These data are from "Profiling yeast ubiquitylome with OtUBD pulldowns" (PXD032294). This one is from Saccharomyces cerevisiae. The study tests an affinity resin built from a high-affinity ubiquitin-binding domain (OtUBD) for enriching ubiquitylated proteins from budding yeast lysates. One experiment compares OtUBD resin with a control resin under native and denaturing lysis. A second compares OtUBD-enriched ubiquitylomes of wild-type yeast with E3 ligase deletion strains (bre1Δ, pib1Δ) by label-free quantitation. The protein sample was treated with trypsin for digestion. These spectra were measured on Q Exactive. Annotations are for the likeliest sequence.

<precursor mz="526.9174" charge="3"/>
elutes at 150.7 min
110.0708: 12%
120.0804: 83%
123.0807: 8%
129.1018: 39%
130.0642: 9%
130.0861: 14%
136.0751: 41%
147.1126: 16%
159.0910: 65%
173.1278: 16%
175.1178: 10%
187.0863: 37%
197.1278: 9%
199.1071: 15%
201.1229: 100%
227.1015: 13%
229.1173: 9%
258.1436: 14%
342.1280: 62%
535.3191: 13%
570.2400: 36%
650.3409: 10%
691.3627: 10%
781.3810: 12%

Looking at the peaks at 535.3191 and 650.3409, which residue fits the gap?
The interval measures 115.0218 and matches aspartate (D), residue mass 115.0269.

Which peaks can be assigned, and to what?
[(120.0804, "imm F"), (129.1018, "y1-H2O"), (130.0861, "y1-NH3"), (147.1126, "y1"), (199.1071, "int(PE-CO)"), (201.1229, "a2"), (227.1015, "int(PE)"), (229.1173, "b2"), (258.1436, "y2-NH3"), (342.1280, "int(PED)"), (535.3191, "y4"), (570.2400, "b5"), (650.3409, "y5"), (781.3810, "y6")]

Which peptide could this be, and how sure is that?
DLPEDIDMDLFQK (confidence 0.99)

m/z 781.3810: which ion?
At m/z 781.3810: y6, corresponding to the last 6 residues (MDLFQK), charge 1+.

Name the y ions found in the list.
y1, y4, y5 and y6.

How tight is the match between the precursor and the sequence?
Using the theoretical m/z of 526.9167, one obtains an error of +1.3 ppm.